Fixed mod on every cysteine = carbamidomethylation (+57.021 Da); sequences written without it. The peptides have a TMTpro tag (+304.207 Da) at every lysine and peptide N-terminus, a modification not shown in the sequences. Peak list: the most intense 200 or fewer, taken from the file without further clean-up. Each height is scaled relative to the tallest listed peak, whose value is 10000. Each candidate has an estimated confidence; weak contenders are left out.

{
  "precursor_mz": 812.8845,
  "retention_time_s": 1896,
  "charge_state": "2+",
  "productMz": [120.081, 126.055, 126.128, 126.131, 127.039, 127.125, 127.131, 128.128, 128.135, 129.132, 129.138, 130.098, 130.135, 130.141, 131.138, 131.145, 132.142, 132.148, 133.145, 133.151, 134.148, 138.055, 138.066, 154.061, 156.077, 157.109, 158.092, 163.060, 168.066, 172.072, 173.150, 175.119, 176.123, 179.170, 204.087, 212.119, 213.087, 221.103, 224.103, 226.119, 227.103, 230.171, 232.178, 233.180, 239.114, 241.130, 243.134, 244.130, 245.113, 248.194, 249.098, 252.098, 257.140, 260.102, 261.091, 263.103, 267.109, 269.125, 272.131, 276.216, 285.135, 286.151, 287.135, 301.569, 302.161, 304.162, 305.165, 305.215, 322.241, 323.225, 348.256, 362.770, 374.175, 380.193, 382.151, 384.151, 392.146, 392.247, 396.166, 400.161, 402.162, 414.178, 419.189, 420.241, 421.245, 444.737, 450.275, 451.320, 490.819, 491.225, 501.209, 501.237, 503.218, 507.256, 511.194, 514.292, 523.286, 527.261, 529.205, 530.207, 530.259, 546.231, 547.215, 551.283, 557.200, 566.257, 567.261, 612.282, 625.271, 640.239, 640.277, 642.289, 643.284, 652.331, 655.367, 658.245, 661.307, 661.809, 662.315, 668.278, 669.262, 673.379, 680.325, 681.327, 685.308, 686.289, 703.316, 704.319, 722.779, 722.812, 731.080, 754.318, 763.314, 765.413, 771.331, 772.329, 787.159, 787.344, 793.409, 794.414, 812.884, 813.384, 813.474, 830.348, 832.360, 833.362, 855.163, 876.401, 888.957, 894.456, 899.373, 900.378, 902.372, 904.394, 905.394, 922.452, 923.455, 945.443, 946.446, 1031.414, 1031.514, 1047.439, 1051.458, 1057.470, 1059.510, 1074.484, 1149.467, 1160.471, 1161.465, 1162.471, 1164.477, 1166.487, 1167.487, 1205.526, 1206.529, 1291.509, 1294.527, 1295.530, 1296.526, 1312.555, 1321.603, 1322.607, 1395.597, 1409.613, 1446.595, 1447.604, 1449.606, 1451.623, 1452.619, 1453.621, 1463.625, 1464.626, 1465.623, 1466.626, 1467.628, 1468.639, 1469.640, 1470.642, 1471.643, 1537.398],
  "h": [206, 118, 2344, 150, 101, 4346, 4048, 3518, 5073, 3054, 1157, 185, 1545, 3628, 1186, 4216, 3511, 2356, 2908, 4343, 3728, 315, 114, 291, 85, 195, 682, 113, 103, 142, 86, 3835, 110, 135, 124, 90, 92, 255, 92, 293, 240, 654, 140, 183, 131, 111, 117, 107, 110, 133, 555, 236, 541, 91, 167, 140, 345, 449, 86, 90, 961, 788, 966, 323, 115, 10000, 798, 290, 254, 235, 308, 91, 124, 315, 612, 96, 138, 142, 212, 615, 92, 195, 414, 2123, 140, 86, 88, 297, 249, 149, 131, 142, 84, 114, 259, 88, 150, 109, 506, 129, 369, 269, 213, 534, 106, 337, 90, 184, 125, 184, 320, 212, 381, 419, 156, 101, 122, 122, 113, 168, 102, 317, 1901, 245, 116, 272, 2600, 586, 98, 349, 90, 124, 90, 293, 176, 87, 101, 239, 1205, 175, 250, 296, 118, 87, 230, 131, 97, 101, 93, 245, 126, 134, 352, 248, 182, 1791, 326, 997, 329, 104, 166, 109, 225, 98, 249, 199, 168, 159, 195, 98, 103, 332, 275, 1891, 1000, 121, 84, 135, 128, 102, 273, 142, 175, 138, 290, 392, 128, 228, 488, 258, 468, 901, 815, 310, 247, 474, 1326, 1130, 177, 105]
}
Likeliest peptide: DMELEHFDER
Chance of being right: 0.99
Other possibilities: none
Molecular formula: C63[13C]7H106N16[15N]2O24S; Precursor mass error: +1.3 ppm; Share of listed intensity explained: 79%; Bonds covered: 9 of 9; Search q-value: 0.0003; Stretches of unproven order: none
Fragment assignments:
- Imm-F, 120.081
- reporter ion, 126.128
- reporter ion, 126.131
- reporter ion, 127.125
- reporter ion, 127.131
- reporter ion, 128.128
- reporter ion, 128.135
- reporter ion, 129.132
- reporter ion, 129.138
- reporter ion, 130.135
- reporter ion, 130.141
- reporter ion, 131.138
- reporter ion, 131.145
- reporter ion, 132.142
- reporter ion, 132.148
- reporter ion, 133.145
- reporter ion, 133.151
- reporter ion, 134.148
- y1-H2O, 157.109
- y1-NH3, 158.092
- y1, 175.119
- y1 iso1, 176.123
- int. EH-CO, 239.114
- int. EL, 243.134
- int. EH-H2O, 249.098
- int. HF-CO, 257.140
- int. ME, 261.091
- int. FD, 263.103
- int. EH, 267.109
- int. HF, 285.135
- y2-H2O, 286.151
- y2-NH3, 287.135
- y2, 304.162
- y2 iso1, 305.165
- tag ion, 305.215
- int. MEL, 374.175
- int. LEH, 380.193
- int. FDE, 392.146
- a1, 392.247
- int. EHF-H2O, 396.166
- int. HFD, 400.161
- y3-NH3, 402.162
- int. EHF, 414.178
- y3, 419.189
- b1, 420.241
- b1 iso1, 421.245
- int. MELE, 503.218
- a2, 523.286
- int. LEHF, 527.261
- int. EHFD, 529.205
- int. EHFD iso1, 530.207
- b6++, 530.259
- b2, 551.283
- y4, 566.257
- y4 iso1, 567.261
- a3, 652.331
- b8++, 661.307
- b8++ iso1, 661.809
- b8++ iso2, 662.315
- b3, 680.325
- b3 iso1, 681.327
- y5-H2O, 685.308
- y5-NH3, 686.289
- y5, 703.316
- y5 iso1, 704.319
- a4, 765.413
- b4, 793.409
- b4 iso1, 794.414
- precursor++, 812.884
- precursor++ iso1, 813.384
- y6, 832.360
- y6 iso1, 833.362
- a5, 894.456
- b5, 922.452
- b5 iso1, 923.455
- y7, 945.443
- y7 iso1, 946.446
- a6, 1031.514
- b6, 1059.510
- y8, 1074.484
- y9, 1205.526
- y9 iso1, 1206.529
- b8, 1321.603
- b8 iso1, 1322.607

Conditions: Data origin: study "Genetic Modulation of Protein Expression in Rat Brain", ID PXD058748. Taxon: Rattus norvegicus. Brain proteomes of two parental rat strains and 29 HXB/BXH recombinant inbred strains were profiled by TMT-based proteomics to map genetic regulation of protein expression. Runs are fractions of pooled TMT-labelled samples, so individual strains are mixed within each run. The sample: material: whole brain. Peptides were generated by digestion with trypsin. Instrument: Orbitrap Fusion, HCD.